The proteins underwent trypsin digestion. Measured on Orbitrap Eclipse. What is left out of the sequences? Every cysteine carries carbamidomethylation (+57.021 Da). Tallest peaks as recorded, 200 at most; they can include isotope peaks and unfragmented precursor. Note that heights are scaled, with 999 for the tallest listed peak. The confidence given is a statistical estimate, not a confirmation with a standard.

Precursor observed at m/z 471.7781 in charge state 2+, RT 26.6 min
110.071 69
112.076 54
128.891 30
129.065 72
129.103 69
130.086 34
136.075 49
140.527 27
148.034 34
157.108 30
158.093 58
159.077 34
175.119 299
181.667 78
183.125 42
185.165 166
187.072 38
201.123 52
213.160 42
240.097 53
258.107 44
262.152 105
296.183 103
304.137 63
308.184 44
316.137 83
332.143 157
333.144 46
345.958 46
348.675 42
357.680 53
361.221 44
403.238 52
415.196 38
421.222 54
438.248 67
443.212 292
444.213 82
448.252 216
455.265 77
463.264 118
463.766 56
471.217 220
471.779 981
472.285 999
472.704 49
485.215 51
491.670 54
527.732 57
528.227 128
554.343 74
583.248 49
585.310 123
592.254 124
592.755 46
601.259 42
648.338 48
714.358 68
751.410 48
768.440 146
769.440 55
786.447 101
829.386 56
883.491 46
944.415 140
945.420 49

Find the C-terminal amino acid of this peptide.
R, that is, arginine.

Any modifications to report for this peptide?
None.

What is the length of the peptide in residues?
It contains 9 residues.

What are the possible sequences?
RAGAVVVDR
ID confidence: fairly confident
Other possibilities: n/a

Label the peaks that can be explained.
precursor^2+ (471.779); y1 (175.119); b8 (768.440); precursor-NH3^2+ (463.264); y8 (786.447); b6 (554.343); b5-NH3 (438.248); y1-NH3 (158.093); precursor-NH3^2+ 13C (463.766); b8 13C (769.440); b8-NH3 (751.410); y1-H2O (157.108)
Probably co-isolated: IVEQDDEHSVSR, 3+, precursor 471.89. Ions: b2 (213.160); y2 (262.152); y3 (361.221); y4 (448.252); y5 (585.310); y6 (714.358); y7 (829.386)